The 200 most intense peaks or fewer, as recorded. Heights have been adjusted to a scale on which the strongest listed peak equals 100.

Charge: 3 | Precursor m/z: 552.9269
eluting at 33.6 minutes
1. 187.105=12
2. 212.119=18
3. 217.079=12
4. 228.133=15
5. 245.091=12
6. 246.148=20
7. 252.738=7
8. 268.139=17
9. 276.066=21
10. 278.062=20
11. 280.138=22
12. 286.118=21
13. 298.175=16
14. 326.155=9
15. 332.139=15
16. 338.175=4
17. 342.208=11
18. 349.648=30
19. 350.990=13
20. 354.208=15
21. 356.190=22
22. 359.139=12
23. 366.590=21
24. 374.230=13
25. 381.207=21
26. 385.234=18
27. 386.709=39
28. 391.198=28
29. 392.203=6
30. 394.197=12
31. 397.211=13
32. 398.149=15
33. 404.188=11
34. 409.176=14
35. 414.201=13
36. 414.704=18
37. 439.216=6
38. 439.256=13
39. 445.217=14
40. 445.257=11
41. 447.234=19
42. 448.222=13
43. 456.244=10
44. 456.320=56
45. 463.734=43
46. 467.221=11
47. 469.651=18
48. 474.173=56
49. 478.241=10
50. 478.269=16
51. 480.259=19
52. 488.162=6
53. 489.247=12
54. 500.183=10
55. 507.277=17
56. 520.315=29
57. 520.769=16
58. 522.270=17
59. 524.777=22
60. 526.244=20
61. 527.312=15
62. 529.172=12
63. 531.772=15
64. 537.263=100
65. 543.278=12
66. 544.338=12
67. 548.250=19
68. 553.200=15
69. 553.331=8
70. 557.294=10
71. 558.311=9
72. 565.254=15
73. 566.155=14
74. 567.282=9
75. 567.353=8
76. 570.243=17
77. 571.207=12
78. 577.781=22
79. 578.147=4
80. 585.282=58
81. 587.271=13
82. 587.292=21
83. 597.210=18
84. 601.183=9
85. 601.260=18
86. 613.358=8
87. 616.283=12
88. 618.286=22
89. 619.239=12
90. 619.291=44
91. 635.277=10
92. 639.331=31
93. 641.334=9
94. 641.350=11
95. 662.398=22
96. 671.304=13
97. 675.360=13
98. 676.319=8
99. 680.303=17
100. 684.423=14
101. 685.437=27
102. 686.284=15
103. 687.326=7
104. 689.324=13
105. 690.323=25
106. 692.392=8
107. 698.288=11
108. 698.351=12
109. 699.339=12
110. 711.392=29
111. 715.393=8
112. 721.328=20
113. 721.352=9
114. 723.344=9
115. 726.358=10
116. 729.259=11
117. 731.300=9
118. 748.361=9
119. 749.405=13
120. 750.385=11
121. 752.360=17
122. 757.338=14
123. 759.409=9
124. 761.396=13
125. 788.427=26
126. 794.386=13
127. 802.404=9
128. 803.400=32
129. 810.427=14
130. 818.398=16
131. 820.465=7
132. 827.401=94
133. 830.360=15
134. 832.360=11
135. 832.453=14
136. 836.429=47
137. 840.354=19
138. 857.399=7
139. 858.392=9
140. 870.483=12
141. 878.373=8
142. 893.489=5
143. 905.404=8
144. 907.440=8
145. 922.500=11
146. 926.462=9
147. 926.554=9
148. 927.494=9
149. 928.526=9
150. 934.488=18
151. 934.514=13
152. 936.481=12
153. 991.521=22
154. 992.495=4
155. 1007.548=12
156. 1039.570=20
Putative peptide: DC(cam)NLDIVELGHSER
How sure: probable, 90%
Competing matches: none
Monoisotopic mass: 1655.7573 Da | Bond coverage: 7 of 13 | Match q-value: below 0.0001 | Protein match: L-erythrulose-1-phosphate isomerase (eryH, P0C119) | Protein positions: 86-99
Annotation: 276.066 b2 | 391.198 y3 | 392.203 y3 M+1 | 414.201 y7 2+ | 463.734 y8 2+ | 585.282 y5 | 601.183 b5-NH3 | 698.351 y6 | 731.300 b6 | 827.401 y7 | 830.360 b7 | 926.462 y8 | 1039.570 y9
Probably co-isolated: IGGEDLLIM(ox)K [z=2] - 228.133 b3 | 520.315 y4 | 934.488 y8 | 991.521 y9

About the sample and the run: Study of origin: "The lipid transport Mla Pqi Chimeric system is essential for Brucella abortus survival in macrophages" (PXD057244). The specimen is from Brucella abortus. Sample conditions: material: cell lysate; extract: Strep-tag affinity pull-down of MpcA (MagStrep XT beads). The protease used was trypsin. Measurements were performed with timsTOF Pro as the instrument.